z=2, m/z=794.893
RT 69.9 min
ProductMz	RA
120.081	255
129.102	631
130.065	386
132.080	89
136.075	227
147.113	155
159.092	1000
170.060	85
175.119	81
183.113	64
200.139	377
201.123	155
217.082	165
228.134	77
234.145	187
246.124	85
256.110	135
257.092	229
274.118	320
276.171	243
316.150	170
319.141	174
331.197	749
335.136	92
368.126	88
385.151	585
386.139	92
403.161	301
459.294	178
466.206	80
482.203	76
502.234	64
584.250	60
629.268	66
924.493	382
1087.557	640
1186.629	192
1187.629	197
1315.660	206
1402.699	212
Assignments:
120.081  Imm-F
129.102  y1-H2O
136.075  Imm-Y
147.113  y1
159.092  Imm-W
217.082  int SE
234.145  y2
246.124  a2
256.110  b2-H2O
274.118  b2
276.171  int FK
316.150  int SEV
319.141  int GNF
331.197  y3
335.136  int YGN
385.151  b3-H2O
403.161  b3
459.294  y4
466.206  int GNFF
482.203  int YGNF
502.234  b4
924.493  y8
1087.557  y9
1186.629  y10
1187.629  y10 iso1
1315.660  y11
1402.699  y12
Proposed peptide: WSEVYGNFFKPSK
Chance of being right: 99%
Runners-up: none found
PTMs: none; Explained intensity: 81%; Cleavages seen: 9 of 12; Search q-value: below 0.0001; Species: Solanum lycopersicum; Neutral mass: 1587.771 Da; Order taken from the database: G6-F9

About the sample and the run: Sampled organism(s): Solanum lycopersicum. Proteomes of tomato Micro-Tom wild type and gh3 mutant stamens are compared. Stamens from 10 mm buds were sampled under normal conditions and after 5 days of heat stress. The design tests genotype and heat effects. Sample details: strain: Micro-Tom; material: stamens from 10 mm floral buds. Enzyme used for proteolysis: trypsin. Which instrument? Q Exactive.